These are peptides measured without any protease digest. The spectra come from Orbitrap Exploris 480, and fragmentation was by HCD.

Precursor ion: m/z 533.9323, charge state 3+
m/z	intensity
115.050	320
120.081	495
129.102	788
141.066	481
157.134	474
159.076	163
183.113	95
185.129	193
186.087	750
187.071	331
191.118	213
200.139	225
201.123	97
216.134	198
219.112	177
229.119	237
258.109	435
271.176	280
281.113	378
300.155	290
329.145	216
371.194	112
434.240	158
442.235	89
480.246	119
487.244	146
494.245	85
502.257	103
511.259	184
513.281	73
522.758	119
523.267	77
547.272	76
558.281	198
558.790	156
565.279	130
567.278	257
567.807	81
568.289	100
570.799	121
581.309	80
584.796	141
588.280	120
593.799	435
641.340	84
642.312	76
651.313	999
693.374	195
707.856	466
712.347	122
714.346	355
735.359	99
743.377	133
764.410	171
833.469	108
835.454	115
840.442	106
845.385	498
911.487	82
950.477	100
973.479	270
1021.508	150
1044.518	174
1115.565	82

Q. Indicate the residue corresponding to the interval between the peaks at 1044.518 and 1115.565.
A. The peaks are 71.047 apart, matching alanine (A) with residue mass 71.037.

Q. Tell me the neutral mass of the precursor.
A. Applying (m/z − 1.00728) × 3 yields 1598.775 Da.

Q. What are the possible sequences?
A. GGALDAAAKMFSKAFD (confidence 0.99)

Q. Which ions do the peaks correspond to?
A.
m/z 115.050: b(2)
m/z 120.081: imm(F)
m/z 157.134: internal AL-CO
m/z 159.076: internal DA-CO
m/z 185.129: internal AL
m/z 186.087: b(3)
m/z 187.071: internal DA
m/z 191.118: internal AF-CO
m/z 200.139: internal AK
m/z 201.123: internal LD-CO
m/z 216.134: internal SK
m/z 219.112: internal AF
m/z 229.119: internal LD
m/z 258.109: internal DAA
m/z 271.176: internal AAK
m/z 281.113: y(2)
m/z 300.155: internal ALD
m/z 329.145: internal DAAA
m/z 371.194: internal ALDA
m/z 434.240: internal FSKA
m/z 480.246: y(4)
m/z 487.244: y(8)(2+)
m/z 494.245: internal KMFS
m/z 522.758: y(9)(2+)
m/z 558.281: y(10)(2+)
m/z 567.278: y(5)
m/z 584.796: y(11)-H2O(2+)
m/z 593.799: y(11)(2+)
m/z 642.312: y(12)-H2O(2+)
m/z 651.313: y(12)(2+)
m/z 707.856: y(13)(2+)
m/z 714.346: y(6)
m/z 743.377: y(14)(2+)
m/z 845.385: y(7)
m/z 973.479: y(8)
m/z 1044.518: y(9)
m/z 1115.565: y(10)

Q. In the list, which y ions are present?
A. y2, y4, y5, y6, y7, y8, y9, y10, y11, y12, y13 and y14.